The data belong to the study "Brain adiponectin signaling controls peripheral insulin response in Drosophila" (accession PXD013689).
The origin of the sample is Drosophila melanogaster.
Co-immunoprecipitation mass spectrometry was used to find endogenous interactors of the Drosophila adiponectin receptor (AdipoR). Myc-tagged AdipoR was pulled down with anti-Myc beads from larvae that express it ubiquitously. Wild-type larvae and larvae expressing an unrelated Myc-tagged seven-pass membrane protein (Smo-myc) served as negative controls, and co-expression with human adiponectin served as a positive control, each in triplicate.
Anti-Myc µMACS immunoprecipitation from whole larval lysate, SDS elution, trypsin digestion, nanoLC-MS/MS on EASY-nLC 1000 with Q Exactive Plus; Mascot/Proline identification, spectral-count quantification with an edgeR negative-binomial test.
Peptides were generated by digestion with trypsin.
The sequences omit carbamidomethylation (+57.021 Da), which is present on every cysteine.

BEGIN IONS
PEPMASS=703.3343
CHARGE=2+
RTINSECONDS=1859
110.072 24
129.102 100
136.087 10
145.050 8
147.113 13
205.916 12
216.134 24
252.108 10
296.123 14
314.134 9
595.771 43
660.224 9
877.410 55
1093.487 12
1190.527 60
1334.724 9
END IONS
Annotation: y1 at 147.113 | y8 at 877.410 | y10 at 1093.487 | y11 at 1190.527 | y11^2+ at 595.771 | b2 at 216.134 | y1-H2O at 129.102 | int. PSE-H2O at 296.123 | int. PSE at 314.134
Best hit: SKPSEPSDQMTAK
Chance of being right: 0.90
Modifications: none
Molecular formula: C57H96N16O23S
Calculated monoisotopic mass: 1404.6555 Da
Explained intensity: 80%
Backbone bonds with an ion: 4 of 12
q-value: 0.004
Protein: Bent, isoform F (bt, D1YSG0)
Protein positions: 4072-4084
Order not shown by the fragments: S1-K2, S4-E5, P6-A12